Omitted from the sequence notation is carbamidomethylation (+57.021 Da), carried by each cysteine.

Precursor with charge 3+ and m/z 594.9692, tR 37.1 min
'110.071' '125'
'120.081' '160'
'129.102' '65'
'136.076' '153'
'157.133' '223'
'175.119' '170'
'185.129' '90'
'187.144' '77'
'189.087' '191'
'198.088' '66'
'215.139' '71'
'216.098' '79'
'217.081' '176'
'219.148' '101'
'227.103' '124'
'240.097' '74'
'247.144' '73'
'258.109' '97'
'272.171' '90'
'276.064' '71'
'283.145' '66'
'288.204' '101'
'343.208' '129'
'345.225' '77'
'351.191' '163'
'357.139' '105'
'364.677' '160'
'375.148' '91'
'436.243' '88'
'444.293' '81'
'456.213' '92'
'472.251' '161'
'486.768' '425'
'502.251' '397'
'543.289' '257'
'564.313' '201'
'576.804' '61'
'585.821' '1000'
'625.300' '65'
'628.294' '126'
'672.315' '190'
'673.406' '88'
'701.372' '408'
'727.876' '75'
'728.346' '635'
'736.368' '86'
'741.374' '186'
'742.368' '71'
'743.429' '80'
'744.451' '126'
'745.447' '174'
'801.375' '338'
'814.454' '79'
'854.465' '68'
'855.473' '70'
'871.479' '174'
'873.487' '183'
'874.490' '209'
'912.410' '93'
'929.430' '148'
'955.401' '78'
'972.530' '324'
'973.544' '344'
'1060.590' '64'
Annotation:
| m/z | ion |
|---|---|
| 175.119 | y1 +R |
| 272.171 | y2 +P |
| 343.208 | y3 +A |
| 472.251 | y4 +E |
| 543.289 | y5 +A |
| 801.375 | y7 +EE |
| 929.430 | y8 +Q |
| 185.129 | b2 +AI |
| 628.294 | b6 |
| 741.374 | b7 +L |
| 854.465 | b8 +L |
| 912.410 | y8-17 |
| 456.213 | y8-18^2 |
| 157.133 | a2 |
| 855.473 | b8 13C |
Interpretation: AIEQADLLQEEAEAPR
Conf.: 99%
Bond coverage: 10 of 15; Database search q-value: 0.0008; Source protein: AP complex subunit sigma (LOC118302023, A0A2U9BBK7); Neutral mass: 1781.886 Da

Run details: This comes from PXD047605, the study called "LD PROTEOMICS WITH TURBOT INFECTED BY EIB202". The origin of the sample is Scophthalmus maximus. The sample: material: liver lipid droplets; time: 48 hours post-injection; treatment: PBS injection (control). For digestion, trypsin was used. The peptide ions were fragmented by HCD; the mass spectrometer was Q Exactive HF.